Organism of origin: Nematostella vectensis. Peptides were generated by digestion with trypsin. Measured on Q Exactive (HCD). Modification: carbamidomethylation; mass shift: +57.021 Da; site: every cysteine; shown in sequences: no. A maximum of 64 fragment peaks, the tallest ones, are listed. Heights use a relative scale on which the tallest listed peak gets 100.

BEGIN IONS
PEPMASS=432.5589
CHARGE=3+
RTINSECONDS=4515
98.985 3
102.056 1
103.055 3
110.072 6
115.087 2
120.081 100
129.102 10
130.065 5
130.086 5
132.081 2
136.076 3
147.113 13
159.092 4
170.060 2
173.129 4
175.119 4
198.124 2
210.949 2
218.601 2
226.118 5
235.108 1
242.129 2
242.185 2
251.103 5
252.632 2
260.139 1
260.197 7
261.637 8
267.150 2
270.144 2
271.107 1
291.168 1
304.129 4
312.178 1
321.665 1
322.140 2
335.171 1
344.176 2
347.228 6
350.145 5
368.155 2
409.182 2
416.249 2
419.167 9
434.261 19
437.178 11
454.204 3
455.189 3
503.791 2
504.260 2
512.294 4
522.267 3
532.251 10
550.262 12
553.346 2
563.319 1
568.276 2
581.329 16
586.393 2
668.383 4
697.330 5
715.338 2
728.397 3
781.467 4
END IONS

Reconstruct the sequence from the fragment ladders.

The precursor sits at m/z 432.5589 with charge 3+, so the neutral mass is 1294.655 Da.

y series, read from the C-terminus, beginning at water plus a proton (19.018):
y1 147.113: +128.095 = K
y2 260.197: +113.084 = L/I
y3 347.228: +87.031 = S
y4 434.261: +87.033 = S
y5 581.329: +147.068 = F
y6 728.397: +147.068 = F
From the end of the y ladder to the whole peptide (MH+): 567.27 = an unassigned stretch

b ladder, starting at 1.007 for a proton, read from the N-terminus:
b? 368.155: +367.148 = an unassigned stretch
b? 455.189: +87.034 = S
b? 568.276: +113.087 = L/I
b? 715.338: +147.062 = F

So far the sequence reads <367.148>SLFFSSLK, with masses in place of the unread parts. L stands for leucine or isoleucine, which have the same mass.

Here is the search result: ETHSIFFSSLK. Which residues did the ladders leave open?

- ETH: calculated 367.149, observed 367.148
The whole peptide comes to 1294.656 Da, against 1294.655 measured.

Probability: 99%
Assigned peaks:
m/z 147.113: y1
m/z 260.197: y2
m/z 347.228: y3
m/z 434.261: y4
m/z 581.329: y5
m/z 291.168: y5++
m/z 728.397: y6
m/z 368.155: b3
m/z 455.189: b4
m/z 568.276: b5
m/z 715.338: b6
m/z 129.102: y1-H2O
m/z 130.086: y1-NH3
m/z 242.185: y2-H2O
m/z 416.249: y4-H2O
m/z 563.319: y5-H2O
m/z 350.145: b3-H2O
m/z 437.178: b4-H2O
m/z 550.262: b5-H2O
m/z 697.330: b6-H2O
m/z 102.056: a1
m/z 235.108: int(FS)
m/z 304.129: int(FSS-H2O)
m/z 322.140: int(FSS)
m/z 110.072: Imm-H
m/z 120.081: Imm-F